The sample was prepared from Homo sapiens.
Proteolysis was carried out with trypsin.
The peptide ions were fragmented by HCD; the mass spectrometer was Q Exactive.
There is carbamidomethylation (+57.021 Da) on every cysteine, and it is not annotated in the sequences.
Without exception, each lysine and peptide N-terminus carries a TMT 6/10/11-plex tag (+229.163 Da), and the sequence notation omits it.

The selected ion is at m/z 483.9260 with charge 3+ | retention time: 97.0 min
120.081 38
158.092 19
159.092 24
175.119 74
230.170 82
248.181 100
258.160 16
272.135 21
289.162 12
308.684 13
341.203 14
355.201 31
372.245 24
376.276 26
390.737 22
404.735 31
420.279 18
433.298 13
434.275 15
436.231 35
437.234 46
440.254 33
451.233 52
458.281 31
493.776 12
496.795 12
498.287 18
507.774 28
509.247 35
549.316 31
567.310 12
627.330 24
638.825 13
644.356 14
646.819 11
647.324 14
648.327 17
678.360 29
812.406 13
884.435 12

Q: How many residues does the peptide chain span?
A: It contains 9 residues.

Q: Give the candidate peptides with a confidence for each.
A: EREQELFNR
Match confidence: firm, 99%

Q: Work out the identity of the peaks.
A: 175.119 is y1, 289.162 is y2, 436.231 is y3, 549.316 is y4, 678.360 is y5, 258.160 is b2^2, 644.356 is b3, 451.233 is b5^2, 507.774 is b6^2, 158.092 is y1-17, 272.135 is y2-17, 498.287 is b2-17, 627.330 is b3-17, 884.435 is b5-17, 120.081 is immonium F, 230.170 is cleaved tag

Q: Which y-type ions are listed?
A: y1, y2, y3, y4 and y5.